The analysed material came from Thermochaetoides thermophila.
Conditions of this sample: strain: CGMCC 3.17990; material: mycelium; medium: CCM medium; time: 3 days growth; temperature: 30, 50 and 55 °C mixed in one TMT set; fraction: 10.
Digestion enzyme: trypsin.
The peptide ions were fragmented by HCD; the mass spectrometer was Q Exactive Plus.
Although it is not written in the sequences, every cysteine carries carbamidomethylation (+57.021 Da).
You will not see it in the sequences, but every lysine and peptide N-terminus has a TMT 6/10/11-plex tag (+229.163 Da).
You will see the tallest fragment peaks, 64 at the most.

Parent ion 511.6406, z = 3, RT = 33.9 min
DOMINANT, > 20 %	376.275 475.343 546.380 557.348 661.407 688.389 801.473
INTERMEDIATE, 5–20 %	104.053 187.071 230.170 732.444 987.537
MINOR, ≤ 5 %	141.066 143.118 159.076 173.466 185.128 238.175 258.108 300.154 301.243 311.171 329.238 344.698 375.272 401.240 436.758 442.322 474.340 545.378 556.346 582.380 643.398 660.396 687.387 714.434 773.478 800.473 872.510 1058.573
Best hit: VLDMLADAVK (prob. 0.99)
PTMs: only the fixed ones
Formula: C63[13C]8H123N13[15N]2O19S
Bond coverage: 9 of 9
Peak labels: {"376.275": "y1", "475.343": "y2", "238.175": "y2++", "546.380": "y3", "661.407": "y4", "732.444": "y5", "329.238": "b1", "442.322": "b2", "557.348": "b3", "688.389": "b4", "801.473": "b5", "872.510": "b6", "987.537": "b7", "1058.573": "b8", "643.398": "y4-H2O", "714.434": "y5-H2O", "301.243": "a1", "660.396": "a4", "773.478": "a5", "159.076": "internal AD-CO", "185.128": "internal LA", "187.071": "internal AD", "258.108": "internal ADA", "300.154": "internal LAD", "104.053": "imm. M", "230.170": "intact tag"}